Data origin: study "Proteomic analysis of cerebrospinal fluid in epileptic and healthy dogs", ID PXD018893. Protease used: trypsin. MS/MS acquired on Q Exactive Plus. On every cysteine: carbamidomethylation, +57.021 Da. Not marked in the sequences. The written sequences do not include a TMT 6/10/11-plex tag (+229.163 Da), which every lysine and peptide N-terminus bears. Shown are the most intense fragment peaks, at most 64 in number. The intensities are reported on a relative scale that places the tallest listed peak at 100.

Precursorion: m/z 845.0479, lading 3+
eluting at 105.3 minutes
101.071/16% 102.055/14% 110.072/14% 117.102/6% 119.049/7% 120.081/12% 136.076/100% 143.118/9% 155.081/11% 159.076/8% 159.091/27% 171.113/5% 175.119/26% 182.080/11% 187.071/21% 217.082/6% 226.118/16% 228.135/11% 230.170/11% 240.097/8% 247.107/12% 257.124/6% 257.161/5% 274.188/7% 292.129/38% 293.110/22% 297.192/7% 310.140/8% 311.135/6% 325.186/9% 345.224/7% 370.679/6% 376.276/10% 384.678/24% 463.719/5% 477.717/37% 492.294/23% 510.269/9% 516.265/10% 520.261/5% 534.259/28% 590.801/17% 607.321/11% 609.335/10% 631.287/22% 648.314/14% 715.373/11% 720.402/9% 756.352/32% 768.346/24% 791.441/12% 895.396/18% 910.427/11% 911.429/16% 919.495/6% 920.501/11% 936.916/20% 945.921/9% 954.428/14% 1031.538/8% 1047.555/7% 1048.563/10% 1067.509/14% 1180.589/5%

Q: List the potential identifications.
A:
* GNDDHWIIDTDYDTYAVQY | 0.99

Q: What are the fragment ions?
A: 182.080 is y1, 310.140 is y2, 516.265 is b3, 631.287 is b4, 768.346 is b5, 384.678 is b5++, 954.428 is b6, 477.717 is b6++, 1067.509 is b7, 534.259 is b7++, 1180.589 is b8, 590.801 is b8++, 648.314 is b9++, 756.352 is b11++, 895.396 is b13++, 945.921 is b14++, 292.129 is y2-H2O, 293.110 is y2-NH3, 936.916 is b14-H2O++, 143.118 is internal AV-CO, 171.113 is internal AV, 217.082 is internal DT, 228.135 is internal VQ, 101.071 is immonium Q, 110.072 is immonium H, 136.076 is immonium Y, 159.091 is immonium W, 230.170 is cleaved tag

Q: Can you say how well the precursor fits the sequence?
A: Error -2.6 ppm vs. calculated m/z 845.0501.